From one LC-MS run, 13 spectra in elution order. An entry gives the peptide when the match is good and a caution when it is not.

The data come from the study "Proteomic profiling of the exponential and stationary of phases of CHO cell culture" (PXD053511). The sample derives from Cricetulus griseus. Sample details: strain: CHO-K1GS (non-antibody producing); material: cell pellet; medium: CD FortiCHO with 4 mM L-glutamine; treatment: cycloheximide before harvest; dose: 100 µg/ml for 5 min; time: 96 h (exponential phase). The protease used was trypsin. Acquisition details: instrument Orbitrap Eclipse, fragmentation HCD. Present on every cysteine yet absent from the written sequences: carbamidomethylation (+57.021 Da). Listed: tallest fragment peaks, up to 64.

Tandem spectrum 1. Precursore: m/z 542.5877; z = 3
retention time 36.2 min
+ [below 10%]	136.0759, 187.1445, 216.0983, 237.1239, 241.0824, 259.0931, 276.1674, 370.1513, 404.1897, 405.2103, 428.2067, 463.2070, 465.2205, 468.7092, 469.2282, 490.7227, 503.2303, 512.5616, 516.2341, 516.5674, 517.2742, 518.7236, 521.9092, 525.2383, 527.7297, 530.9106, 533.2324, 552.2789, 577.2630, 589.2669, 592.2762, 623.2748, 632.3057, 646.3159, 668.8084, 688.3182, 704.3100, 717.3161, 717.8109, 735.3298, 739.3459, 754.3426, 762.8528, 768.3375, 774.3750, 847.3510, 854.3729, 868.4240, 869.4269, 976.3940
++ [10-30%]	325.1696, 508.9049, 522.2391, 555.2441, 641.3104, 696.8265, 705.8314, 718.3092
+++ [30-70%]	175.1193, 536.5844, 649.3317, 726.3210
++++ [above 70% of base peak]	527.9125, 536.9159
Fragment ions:
175.12,y1+ +R
404.19,y3+ +ND
517.27,y4+ +L
646.32,y5+ +E
774.38,y6+ +Q
527.73,y8++ +E(ca)L
577.26,y9++ +V
641.31,y10++ +K
705.83,y11++ +E
762.85,y12++ +N
508.90,y12+++
216.10,b2+ +TN
237.12,b4++ +EK
370.15,b6++ +VE(ca)
490.72,b8++ +LQ
555.24,b9++ +E
668.81,b11++ +LN
726.32,b12++ +D
518.72,y8-H2O++
632.31,y10-H2O++
696.83,y11-H2O++
754.34,y12-NH3++
717.32,b12-H2O++
717.81,b12-NH3++
536.58,parent-H2O+++
536.92,parent-NH3+++
718.31,b12-NH3++ isotope
Best hit: TNEKVELQELNDR plus a calcium ion in place of two protons (+37.947 Da), site not determined
How sure: 90%

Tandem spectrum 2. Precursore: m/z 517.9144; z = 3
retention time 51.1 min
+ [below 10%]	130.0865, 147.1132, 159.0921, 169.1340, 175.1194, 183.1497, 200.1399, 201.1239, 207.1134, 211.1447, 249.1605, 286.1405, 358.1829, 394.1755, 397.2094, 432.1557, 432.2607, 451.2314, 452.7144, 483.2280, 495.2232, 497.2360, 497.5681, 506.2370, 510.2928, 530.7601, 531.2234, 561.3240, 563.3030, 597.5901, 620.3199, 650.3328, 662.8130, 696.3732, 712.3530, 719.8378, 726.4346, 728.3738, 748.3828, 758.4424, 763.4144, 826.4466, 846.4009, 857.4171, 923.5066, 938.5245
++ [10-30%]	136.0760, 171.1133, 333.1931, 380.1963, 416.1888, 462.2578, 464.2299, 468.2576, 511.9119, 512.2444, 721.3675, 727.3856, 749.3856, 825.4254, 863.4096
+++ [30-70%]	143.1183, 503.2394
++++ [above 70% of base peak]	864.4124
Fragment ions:
175.12,y1+ +R
464.23,y4+ +GMT
563.30,y5+ +V
620.32,y6+ +G
721.37,y7+ +T
416.19,b7++
495.22,b9++ +TG
200.14,a2+
511.91,parent-H2O+++
512.24,parent-NH3+++
Best hit: NLLHVTDTGVGMTR + a calcium ion in place of two protons (+37.947 Da) (site open)
How sure: 40%
Other possibilities: anything else 60%

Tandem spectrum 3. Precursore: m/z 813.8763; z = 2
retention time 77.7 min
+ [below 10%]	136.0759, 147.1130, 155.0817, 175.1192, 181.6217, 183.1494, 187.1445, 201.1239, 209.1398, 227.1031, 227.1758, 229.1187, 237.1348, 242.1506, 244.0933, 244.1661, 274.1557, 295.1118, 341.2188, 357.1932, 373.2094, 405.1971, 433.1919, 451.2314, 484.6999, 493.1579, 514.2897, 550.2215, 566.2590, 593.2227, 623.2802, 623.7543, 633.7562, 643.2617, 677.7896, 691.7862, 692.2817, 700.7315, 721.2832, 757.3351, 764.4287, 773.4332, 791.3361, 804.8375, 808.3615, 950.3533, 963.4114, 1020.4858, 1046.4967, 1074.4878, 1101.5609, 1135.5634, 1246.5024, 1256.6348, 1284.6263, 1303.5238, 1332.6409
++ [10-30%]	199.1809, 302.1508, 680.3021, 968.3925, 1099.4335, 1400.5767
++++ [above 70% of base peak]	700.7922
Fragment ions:
175.12,y1+ +R
451.23,y3+ +FT(fo)
566.26,y4+ +D
623.28,y5+ +G
680.30,y6+ +G
808.36,y7+ +Q
968.39,y8+ +C
484.70,y8++
1099.43,y9+ +M
550.22,y9++
1246.50,y10+ +F
623.75,y10++
1303.52,y11+ +G
1400.58,y12+ +P
700.79,y12++
757.34,y13++ +I
227.18,b2+ +II
791.34,y7-NH3+
643.26,y11-H2O++
691.79,y12-H2O++
692.28,y12-NH3++
199.18,a2+
155.08,int PG
302.15,int PGF
433.19,int PGFM
593.22,int PGFMC
721.28,int PGFMCQ
Best hit: IIPGFMCQGGDFT(fo)R
How sure: 90%
PTMs: formylation on T13; Matched intensity: 78%; Cleavages seen: 12 of 13; Residues the ladder does not order: F12-T13

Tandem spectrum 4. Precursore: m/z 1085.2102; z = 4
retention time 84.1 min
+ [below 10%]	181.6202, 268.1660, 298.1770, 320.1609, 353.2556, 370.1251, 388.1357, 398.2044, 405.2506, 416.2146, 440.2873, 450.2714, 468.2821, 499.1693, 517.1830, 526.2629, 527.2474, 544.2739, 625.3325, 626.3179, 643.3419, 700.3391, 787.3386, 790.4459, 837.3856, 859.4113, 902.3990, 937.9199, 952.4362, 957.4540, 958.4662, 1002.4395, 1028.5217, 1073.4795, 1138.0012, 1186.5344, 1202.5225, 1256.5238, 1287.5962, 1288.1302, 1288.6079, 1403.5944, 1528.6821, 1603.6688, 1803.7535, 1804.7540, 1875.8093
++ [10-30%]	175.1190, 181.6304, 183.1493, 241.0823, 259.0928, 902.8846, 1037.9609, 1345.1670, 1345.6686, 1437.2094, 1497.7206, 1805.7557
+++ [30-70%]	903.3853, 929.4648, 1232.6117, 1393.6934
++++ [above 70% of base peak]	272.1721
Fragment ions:
175.12,y1+ +R
272.17,y2+ +P
700.34,y6+
902.40,y15++
937.92,y16++ +A
1002.44,y17++ +E
1037.96,y18++ +A
1073.48,y19++ +A
1138.00,y20++ +E
1202.52,y21++ +E
1403.59,y37+++
416.21,b4+
544.27,b5+ +Q
643.34,b6+ +V
859.41,b8+ +SE
1804.75,b16+
398.20,b4-H2O+
526.26,b5-H2O+
527.25,b5-NH3+
625.33,b6-H2O+
626.32,b6-NH3+
370.13,int EEE-H2O
388.14,int EEE
1805.76,b16+ isotope
Best hit: QTSVQVSENGEEEEEEEEEAAEAEFGEEDLFHQQGDPR via the M+1 peak
How sure: 85%
Other possibilities: anything else 15%
PTMs: none; Matched intensity: 36%; Cleavages seen: 16 of 37; Residues the ladder does not order: T2-V4, S7-E8, N9-E16, E24-H32, Q33-D36

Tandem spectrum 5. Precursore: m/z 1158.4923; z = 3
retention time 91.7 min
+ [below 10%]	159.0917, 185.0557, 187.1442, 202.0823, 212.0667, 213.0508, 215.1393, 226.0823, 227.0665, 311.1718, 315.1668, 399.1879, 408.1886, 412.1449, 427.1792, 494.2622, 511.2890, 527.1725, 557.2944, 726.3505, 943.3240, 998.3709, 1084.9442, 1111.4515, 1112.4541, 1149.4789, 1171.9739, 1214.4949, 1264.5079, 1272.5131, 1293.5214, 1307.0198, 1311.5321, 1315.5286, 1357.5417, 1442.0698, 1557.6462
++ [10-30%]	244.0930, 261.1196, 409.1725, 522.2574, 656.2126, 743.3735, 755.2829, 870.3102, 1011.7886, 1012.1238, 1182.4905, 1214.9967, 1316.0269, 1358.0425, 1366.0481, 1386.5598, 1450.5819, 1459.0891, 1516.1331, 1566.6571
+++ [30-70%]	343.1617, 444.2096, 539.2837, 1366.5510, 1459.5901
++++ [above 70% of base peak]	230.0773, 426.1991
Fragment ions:
261.12,y2+ +NQ
412.14,y3+ +E(na)
527.17,y4+ +D
656.21,y5+ +E
755.28,y6+ +V
870.31,y7+ +D
998.37,y8+ +Q
1111.45,y9+ +L
1182.49,y10+ +A
1311.53,y11+ +E
1084.94,y19++
1214.49,y21++ +MQ
1315.53,y23++ +SD
1366.05,y24++ +T
1459.09,y25++ +W
230.08,b2+ +DN
343.16,b3+ +L
444.21,b4+ +T
557.29,b5+ +L
743.37,b6+ +W
244.09,y2-NH3+
1293.52,y11-H2O+
1307.02,y23-NH3++
1357.54,y24-NH3++
1450.58,y25-NH3++
1557.65,y27-NH3++
212.07,b2-H2O+
213.05,b2-NH3+
426.20,b4-H2O+
427.18,b4-NH3+
539.28,b5-H2O+
726.35,b6-NH3+
202.08,a2+
315.17,a3+
187.14,int LT-CO
215.14,int LT
159.09,immonium W
1112.45,y9+ isotope
1215.00,y21++ isotope
1316.03,y23++ isotope
1358.04,y24-NH3++ isotope
Best hit: DNLTLWTSDMQGDGEEQNKEALQDVEDENQ with a sodium ion in place of a proton (+21.982 Da); the site is not settled
How sure: 90%
Protein's organism: Cricetulus griseus

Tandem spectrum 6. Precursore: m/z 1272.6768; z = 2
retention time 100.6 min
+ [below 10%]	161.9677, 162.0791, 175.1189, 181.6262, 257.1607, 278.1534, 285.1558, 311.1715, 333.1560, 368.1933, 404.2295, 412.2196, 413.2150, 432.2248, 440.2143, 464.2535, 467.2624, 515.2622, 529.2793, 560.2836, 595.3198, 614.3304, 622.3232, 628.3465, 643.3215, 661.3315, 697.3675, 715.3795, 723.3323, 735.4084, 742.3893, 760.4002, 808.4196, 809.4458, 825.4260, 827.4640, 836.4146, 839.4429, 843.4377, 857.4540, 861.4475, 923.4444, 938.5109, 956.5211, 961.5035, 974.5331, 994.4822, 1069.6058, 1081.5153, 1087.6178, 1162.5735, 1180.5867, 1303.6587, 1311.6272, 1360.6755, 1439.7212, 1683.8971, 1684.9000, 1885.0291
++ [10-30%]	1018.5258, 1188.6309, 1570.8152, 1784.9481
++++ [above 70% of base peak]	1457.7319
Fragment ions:
278.15,y2+ +MK
464.25,y4+ +SV
622.32,y6+ +SA
735.41,y7+ +I
961.50,y9+ +PE
1018.53,y10+ +G
1188.63,y12+ +GI
1303.66,y13+ +D
1360.68,y14+ +G
1457.73,y15+ +P
1570.82,y16+ +I
1683.90,y17+ +L
1784.95,y18+ +T
333.16,b4+
432.22,b5+ +V
560.28,b6+ +Q
661.33,b7+ +T
760.40,b8+ +V
861.45,b9+ +T
974.53,b10+ +L
1087.62,b11+ +I
1439.72,y15-H2O+
643.32,b7-H2O+
742.39,b8-H2O+
843.44,b9-H2O+
956.52,b10-H2O+
1069.61,b11-H2O+
404.23,a5+
285.16,int GVQ
440.21,int PGDGI
1684.90,y17+ isotope
Best hit: FAGGVQTVTLIPGDGIGPEISASVMK
How sure: 99%
PTMs: none; Matched intensity: 72%; Cleavages seen: 17 of 25; Cleavage: one end was not made by the enzyme; Residues the ladder does not order: F1-G4, G15-I16, P18-E19, S21-A22, S23-V24, M25-K26

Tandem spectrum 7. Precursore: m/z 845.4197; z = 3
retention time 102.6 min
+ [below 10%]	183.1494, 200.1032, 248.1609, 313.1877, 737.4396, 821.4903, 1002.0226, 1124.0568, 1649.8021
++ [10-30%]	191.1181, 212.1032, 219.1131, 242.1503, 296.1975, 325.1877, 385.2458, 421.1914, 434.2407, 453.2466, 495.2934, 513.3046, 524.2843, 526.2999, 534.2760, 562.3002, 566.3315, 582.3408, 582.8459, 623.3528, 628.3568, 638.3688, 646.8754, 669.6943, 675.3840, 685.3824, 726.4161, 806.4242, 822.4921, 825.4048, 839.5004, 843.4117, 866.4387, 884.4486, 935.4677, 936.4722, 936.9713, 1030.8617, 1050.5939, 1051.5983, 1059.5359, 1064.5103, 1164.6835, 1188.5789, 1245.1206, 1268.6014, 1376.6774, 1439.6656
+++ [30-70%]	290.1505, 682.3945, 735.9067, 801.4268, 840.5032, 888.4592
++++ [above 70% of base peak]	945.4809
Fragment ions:
248.16,y2+ +TK
434.24,y3+ +W
562.30,y4+ +Q
675.38,y5+ +I
806.42,y6+ +M
935.47,y7+ +E
1064.51,y8+ +E
1268.60,y10+ +GF
1439.67,y12+ +GN
1649.80,y14+ +PL
825.40,y14++
242.15,b2+ +QL
313.19,b3+ +A
513.30,b5+ +TV
884.45,b8+ +NEQ
495.29,b5-H2O+
866.44,b8-H2O+
385.25,int LATV
936.47,y7+ isotope
Best hit: QLATVNEQPLGNGFEEMIQWTK via the M+1 peak
How sure: 99%
PTMs: none; Matched intensity: 23%; Cleavages seen: 13 of 21; Residues the ladder does not order: Q1-L2, T4-V5, N6-Q8, P9-L10, G11-N12, G13-F14, T21-K22

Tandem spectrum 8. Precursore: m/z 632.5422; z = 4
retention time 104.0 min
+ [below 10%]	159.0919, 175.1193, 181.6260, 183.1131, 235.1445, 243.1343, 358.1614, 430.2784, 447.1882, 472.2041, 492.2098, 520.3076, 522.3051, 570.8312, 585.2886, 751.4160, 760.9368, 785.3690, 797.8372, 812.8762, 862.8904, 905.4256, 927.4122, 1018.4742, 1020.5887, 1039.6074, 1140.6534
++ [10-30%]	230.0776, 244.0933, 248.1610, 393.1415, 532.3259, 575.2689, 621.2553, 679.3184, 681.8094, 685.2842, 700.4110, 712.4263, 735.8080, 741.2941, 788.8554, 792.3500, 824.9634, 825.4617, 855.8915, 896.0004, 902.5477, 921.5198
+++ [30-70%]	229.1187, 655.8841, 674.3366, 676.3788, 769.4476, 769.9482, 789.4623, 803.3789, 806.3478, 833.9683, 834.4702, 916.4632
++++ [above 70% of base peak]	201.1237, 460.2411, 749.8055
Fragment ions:
248.16,y2+ +TK
460.24,y4+ +PD
575.27,y5+ +D
674.34,y6+ +V
803.38,y7+ +E
916.46,y8+ +I
855.89,y15++
905.43,y16++ +V
1018.47,y18++ +PE
230.08,b2+ +DN
393.14,b3+ +Y
492.21,b4+ +V
785.37,y7-H2O+
Best hit: DNYVPEVSALDQEIIEVDPDTK with a calcium ion in place of two protons (+37.947 Da) (unlocalised)
How sure: 90%

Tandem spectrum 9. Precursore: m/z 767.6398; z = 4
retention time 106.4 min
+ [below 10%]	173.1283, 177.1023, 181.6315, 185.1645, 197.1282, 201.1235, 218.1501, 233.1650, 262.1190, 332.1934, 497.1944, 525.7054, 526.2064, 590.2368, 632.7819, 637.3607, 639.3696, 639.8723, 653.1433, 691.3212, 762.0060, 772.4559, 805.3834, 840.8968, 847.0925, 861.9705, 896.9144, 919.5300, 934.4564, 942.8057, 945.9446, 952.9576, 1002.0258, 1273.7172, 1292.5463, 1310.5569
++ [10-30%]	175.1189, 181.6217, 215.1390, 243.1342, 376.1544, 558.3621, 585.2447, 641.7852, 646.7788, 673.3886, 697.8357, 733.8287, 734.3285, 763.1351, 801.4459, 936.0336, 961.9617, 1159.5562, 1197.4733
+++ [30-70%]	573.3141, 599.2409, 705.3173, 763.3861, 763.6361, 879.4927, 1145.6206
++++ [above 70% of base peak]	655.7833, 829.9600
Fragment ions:
218.15,y2+ +AK
332.19,y3+ +N
558.36,y5+ +II
673.39,y6+ +D
772.46,y7+ +V
919.53,y8+ +F
1145.62,y10+ +PE
573.31,y10++
1273.72,y11+ +K
637.36,y11++
801.45,y15++
829.96,y16++ +G
879.49,y17++ +V
936.03,y18++ +L
847.09,y24+++
243.13,b2+ +EL
1197.47,b11+
1310.56,b12+ +L
961.96,b19++
201.12,y2-NH3+
1292.55,b12-H2O+
952.96,b19-H2O++
215.14,a2+
763.14,parent-H2O++++
763.39,parent-NH3++++
763.64,parent-NH3++++ isotope
Best hit: ELASQPDVDGFLVGGASLKPEFVDIINAK, carrying a calcium ion in place of two protons (+37.947 Da) at an undetermined site
How sure: 90%

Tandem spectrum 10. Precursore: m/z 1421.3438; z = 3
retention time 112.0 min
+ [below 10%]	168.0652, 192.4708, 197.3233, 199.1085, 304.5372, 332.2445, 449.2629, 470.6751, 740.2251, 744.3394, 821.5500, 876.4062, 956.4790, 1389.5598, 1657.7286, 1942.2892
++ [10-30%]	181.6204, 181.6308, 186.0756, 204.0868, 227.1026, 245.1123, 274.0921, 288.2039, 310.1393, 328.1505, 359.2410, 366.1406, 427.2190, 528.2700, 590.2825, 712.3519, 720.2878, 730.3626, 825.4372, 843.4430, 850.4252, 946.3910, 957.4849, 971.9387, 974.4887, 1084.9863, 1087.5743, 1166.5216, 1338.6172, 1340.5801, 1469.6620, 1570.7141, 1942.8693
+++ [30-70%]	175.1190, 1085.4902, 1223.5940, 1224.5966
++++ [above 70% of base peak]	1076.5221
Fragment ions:
175.12,y1+ +R
288.20,y2+ +L
359.24,y3+ +A
850.43,y8+
1076.52,y10+ +PE
1223.59,y11+ +F
1338.62,y12+ +D
1469.66,y13+ +M
1570.71,y14+ +T
1657.73,y15+ +S
1942.87,y18+ +PST
971.94,y18++
1084.99,y20++ +PE
1166.52,y21++ +Y
730.36,b7+
843.44,b8+ +L
974.49,b9+ +M
1087.57,b10+ +L
712.35,b7-H2O+
825.44,b8-H2O+
956.48,b9-H2O+
199.11,int TP
227.10,int PE
310.14,int ETP-H2O
328.15,int ETP
427.22,int PTEV
590.28,int PTEVY
957.48,b9-H2O+ isotope
1085.49,y20++ isotope
1224.60,y11+ isotope
Best hit: VLEASETLMLVSETPTEVYPEPSTSTMDFPESSTTDALR via the M+1 peak
How sure: 90%
PTMs: none; Matched intensity: 69%; Cleavages seen: 17 of 38; Residues the ladder does not order: V1-T7, V11-V18, P20-E21, P22-T24, P30-E31, S32-D36

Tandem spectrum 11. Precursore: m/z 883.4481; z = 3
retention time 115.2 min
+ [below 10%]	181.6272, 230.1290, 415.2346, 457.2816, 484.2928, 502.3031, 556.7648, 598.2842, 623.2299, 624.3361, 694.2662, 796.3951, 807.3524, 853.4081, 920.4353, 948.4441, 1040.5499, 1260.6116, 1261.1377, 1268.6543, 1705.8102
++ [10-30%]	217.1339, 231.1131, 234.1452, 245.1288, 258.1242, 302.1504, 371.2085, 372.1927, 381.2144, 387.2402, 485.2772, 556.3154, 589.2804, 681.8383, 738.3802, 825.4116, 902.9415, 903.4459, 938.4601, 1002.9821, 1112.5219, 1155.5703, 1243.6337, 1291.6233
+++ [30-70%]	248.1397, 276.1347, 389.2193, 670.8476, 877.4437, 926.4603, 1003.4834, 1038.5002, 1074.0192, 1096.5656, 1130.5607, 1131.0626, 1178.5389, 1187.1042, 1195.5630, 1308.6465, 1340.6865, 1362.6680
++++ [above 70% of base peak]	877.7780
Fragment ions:
234.15,y2+ +SK
381.21,y3+ +F
624.34,y6+ +SGV
738.38,y7+ +N
825.41,y8+ +S
926.46,y9+ +T
1096.57,y11+ +GI
1243.63,y12+ +F
1340.69,y13+ +P
670.85,y13++
1705.81,y16+ +DD(na)I
853.41,y16++
902.94,y17++ +V
938.46,y18++ +A
1002.98,y19++ +E
1038.50,y20++ +A
1074.02,y21++ +A
1130.56,y22++ +L
1187.10,y23++ +L
276.13,b2+ +QF
389.22,b3+ +L
502.30,b4+ +L
1195.56,b11+
1308.65,b12+ +I
258.12,b2-H2O+
371.21,b3-H2O+
372.19,b3-NH3+
484.29,b4-H2O+
485.28,b4-NH3+
556.32,b5-NH3+
1040.55,b10-H2O+
1178.54,b11-NH3+
1291.62,b12-NH3+
248.14,a2+
877.44,parent-H2O+++
877.78,parent-NH3+++
217.13,int PF-CO
245.13,int PF
302.15,int PFG
415.23,int IPFG
903.45,y17++ isotope
1003.48,y19++ isotope
1131.06,y22++ isotope
Best hit: QFLLAAEAVDDIPFGITSNSGVFSK plus a sodium ion in place of a proton (+21.982 Da), site not determined
How sure: 90%

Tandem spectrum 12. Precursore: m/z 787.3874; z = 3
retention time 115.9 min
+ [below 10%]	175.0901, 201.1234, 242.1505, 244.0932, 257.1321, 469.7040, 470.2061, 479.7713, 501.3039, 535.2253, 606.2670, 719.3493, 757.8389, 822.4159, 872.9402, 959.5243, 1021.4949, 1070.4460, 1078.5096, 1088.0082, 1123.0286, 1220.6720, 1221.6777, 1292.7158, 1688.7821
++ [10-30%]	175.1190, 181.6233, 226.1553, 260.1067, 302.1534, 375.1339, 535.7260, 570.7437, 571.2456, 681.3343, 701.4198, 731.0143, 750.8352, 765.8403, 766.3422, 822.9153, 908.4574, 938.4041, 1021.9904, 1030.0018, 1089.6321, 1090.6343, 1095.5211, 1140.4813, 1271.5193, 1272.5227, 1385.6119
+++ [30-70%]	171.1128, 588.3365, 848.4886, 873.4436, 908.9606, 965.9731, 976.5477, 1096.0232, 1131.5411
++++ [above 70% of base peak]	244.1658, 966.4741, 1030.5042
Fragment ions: no assignments
Best hit: no confident match

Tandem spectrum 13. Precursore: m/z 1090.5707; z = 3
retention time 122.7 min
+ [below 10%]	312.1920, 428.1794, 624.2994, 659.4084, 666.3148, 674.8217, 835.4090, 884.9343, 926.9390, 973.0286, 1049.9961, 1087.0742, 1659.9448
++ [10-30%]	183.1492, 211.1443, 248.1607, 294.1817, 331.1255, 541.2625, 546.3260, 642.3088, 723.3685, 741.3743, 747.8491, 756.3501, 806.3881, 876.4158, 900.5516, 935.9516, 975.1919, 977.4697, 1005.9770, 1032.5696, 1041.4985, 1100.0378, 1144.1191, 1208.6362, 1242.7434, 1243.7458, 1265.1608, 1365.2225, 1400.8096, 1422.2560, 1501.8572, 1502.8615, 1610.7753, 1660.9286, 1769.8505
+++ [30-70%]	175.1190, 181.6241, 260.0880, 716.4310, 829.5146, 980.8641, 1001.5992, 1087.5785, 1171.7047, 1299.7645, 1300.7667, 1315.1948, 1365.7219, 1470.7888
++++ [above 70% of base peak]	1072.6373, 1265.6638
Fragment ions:
248.16,y2+ +TK
546.33,y5+ +NAL
659.41,y6+ +L
716.43,y7+ +G
829.51,y8+ +L
900.55,y9+ +A
1001.60,y10+ +T
1072.64,y11+ +A
1171.70,y12+ +V
1242.74,y13+ +A
1299.76,y14+ +G
1400.81,y15+ +T
1501.86,y16+ +T
1265.16,y26++
1365.22,y28++ +TV
260.09,b3+ +SGD
331.13,b4+ +A
428.18,b5+ +P
541.26,b6+ +L
642.31,b7+ +T
741.37,b8+ +V
1610.78,b16+
624.30,b7-H2O+
723.37,b8-H2O+
183.15,int PL-CO
211.14,int PL
294.18,int PLT-H2O
312.19,int PLT
1243.75,y13+ isotope
1300.77,y14+ isotope
1502.86,y16+ isotope
Best hit: SGDAPLTVNELGTAYVSATTGAVATALGLNALTK with a sodium ion in place of a proton (+21.982 Da) (unlocalised)
How sure: 90%